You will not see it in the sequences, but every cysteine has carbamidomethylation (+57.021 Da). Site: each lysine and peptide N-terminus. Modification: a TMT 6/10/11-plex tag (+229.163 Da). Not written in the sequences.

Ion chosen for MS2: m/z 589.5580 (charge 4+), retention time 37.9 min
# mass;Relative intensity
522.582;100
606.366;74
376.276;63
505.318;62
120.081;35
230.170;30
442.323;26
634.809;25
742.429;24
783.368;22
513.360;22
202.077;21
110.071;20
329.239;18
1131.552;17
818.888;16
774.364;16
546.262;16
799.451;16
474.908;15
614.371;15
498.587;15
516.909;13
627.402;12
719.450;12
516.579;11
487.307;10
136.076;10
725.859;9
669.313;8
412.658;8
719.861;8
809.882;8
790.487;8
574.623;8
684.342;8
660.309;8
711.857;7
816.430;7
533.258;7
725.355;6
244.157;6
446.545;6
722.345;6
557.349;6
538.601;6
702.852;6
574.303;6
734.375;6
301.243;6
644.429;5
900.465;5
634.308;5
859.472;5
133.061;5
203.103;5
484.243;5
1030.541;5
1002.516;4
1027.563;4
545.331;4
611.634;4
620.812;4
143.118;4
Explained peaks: 606.366 = y3 | 376.276 = y1 | 505.318 = y2 | 230.170 = cleaved tag | 442.323 = b2 | 742.429 = b5 | 513.360 = b3 | 329.239 = b1 | 799.451 = b6 | 627.402 = b4 | 719.450 = y4 | 487.307 = y2-H2O | 790.487 = y5 | 244.157 = y2-H2O^2 | 722.345 = y11^2 | 301.243 = a1
Best candidate: VLANDGLDQSGIDALTEK + a calcium ion in place of two protons (+37.947 Da) (site open) - 0.90

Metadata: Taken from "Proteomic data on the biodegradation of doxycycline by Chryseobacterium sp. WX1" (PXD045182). Organism of origin: Chryseobacterium sp. P567. The sample: strain: WX1; material: cells; time: 24 h; medium: doxycycline degradation medium. Cleavage enzyme: trypsin. Recorded with HCD fragmentation (instrument: Orbitrap Exploris 480).